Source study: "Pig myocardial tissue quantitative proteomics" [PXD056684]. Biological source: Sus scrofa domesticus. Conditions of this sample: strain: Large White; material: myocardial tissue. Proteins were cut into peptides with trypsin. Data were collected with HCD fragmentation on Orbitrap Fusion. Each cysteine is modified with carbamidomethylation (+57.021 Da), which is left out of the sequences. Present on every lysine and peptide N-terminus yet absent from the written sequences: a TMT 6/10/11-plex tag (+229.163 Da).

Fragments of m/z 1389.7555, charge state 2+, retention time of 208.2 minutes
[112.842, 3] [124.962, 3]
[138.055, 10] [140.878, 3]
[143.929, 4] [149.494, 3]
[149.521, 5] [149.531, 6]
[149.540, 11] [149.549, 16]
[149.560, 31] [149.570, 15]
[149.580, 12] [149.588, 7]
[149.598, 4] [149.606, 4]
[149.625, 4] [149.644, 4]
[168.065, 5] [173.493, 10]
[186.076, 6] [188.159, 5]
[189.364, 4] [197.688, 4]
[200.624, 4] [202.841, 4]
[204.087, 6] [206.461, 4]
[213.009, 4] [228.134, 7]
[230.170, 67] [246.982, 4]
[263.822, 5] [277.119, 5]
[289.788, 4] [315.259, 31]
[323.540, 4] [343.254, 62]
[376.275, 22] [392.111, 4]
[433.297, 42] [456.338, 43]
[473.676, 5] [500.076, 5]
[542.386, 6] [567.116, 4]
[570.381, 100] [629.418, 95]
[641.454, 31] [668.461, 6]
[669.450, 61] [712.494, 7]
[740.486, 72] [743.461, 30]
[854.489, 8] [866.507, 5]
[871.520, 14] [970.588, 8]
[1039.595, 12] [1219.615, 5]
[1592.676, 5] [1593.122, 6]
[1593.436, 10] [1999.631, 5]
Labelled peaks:
* 376.275 = y1 +K
* 433.297 = y2 +G
* 629.418 = y4 +PV
* 743.461 = y5 +N
* 871.520 = y6 +Q
* 970.588 = y7 +V
* 343.254 = b1 +I
* 456.338 = b2 +I
* 570.381 = b3 +N
* 669.450 = b4 +V
* 740.486 = b5 +A
* 1039.595 = b8 +PSD
* 854.489 = y6-NH3
* 315.259 = a1
* 542.386 = a3
* 641.454 = a4
* 712.494 = a5
* 228.134 = int. IN
* 277.119 = int. FE
* 230.170 = cleaved tag
Best hit: IINVAPSDSGVYSFEVQNPVGK (confidence 99%)
Modified residues: only the fixed ones
Formula: C120[13C]8H202N28[15N]2O38
Error: -1.5 ppm
Explained intensity: 72%
Bonds covered: 12 of 21
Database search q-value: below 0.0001
Organism: Sus scrofa
Residues whose order the peaks leave open: P6-D8, S9-E15, P19-V20